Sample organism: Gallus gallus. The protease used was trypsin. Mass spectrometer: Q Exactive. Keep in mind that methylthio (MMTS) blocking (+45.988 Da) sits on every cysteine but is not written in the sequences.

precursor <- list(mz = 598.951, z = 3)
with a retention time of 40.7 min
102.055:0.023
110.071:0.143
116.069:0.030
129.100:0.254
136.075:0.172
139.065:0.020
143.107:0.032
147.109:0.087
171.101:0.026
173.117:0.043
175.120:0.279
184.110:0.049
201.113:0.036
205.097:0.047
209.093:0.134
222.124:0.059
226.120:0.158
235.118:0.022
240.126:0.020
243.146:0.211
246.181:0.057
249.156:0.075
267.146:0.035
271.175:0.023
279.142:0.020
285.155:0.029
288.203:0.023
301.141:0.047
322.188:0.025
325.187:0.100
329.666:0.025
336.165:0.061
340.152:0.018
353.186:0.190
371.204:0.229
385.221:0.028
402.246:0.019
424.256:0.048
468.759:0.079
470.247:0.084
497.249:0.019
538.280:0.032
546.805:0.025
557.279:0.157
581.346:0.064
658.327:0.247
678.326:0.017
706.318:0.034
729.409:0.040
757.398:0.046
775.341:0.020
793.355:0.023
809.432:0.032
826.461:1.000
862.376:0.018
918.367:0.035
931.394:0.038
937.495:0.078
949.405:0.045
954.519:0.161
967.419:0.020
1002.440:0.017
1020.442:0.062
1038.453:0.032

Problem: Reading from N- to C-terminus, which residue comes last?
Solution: Arginine (R).

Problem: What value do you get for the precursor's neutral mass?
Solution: The m/z less the proton mass (1.00728), all multiplied by 3, is 1793.831 Da.

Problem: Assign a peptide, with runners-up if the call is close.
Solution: ELYHYSSSAVTSSAHR
Assignment confidence: confident, 99%
Other candidates: none close

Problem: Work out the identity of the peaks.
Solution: 102.055 [a1+]; 110.071 [Imm-H]; 136.075 [Imm-Y]; 175.120 [y1+]; 279.142 [y5++]; 329.666 [y6++]; 470.247 [y4+]; 557.279 [y5+]; 658.327 [y6+]; 678.326 [a5+]; 706.318 [b5+]; 757.398 [y7+]; 775.341 [b6-H2O+]; 793.355 [b6+]; 862.376 [b7-H2O+]; 949.405 [b8-H2O+]; 967.419 [b8+]; 1020.442 [b9-H2O+]; 1038.453 [b9+]

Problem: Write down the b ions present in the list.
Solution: b5, b6, b8 and b9.

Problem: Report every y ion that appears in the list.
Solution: y1, y4, y5, y6 and y7.

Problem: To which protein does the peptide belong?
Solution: Nidogen 2 (NID2, A0A8V0ZB31), residues 547 to 562.